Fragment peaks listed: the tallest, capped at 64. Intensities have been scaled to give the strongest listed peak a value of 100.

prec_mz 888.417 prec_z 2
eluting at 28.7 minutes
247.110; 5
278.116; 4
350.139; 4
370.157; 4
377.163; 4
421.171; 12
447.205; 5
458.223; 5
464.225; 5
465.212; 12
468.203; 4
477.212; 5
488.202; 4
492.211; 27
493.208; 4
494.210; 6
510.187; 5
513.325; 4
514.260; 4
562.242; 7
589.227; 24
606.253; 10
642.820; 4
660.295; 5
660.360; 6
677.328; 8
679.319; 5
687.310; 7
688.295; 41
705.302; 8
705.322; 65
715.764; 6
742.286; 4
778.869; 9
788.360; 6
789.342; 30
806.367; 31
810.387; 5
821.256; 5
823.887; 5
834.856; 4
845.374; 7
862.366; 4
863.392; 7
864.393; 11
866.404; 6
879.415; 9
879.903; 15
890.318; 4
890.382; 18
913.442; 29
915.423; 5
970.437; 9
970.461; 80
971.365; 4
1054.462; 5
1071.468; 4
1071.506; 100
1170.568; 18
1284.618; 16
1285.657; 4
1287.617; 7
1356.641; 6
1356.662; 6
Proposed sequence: GYEAANVTGPNGGSVQ(-nh3)GSK, 20%; or GYEAANVTGPN(-nh3)GGSVQGSK, 20%
Localization is not certain.
Neutral mass: 1774.819 Da
Fragment assignments (first sequence): [(350.14, "b3"), (421.17, "b4"), (492.21, "b5"), (589.23, "b6-NH3"), (606.25, "b6"), (642.82, "y14++"), (677.33, "a7"), (687.31, "b7-H2O"), (688.30, "b7-NH3"), (705.32, "b7"), (788.36, "b8-H2O"), (789.34, "b8-NH3"), (806.37, "b8"), (845.37, "b9-H2O"), (863.39, "b9"), (879.42, "prec-H2O++"), (879.90, "prec-NH3++"), (913.44, "y10"), (970.46, "y11"), (1071.51, "y12"), (1170.57, "y13"), (1284.62, "y14"), (1356.64, "b15-H2O")]

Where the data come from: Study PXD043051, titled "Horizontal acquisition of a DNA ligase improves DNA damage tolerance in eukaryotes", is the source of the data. Origin (species): Adineta vaga. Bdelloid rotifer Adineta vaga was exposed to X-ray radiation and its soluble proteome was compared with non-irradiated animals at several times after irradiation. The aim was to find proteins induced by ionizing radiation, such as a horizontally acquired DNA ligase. Sample details: material: whole animal soluble protein extract. Proteolysis was carried out with trypsin. Source instrument: timsTOF Pro.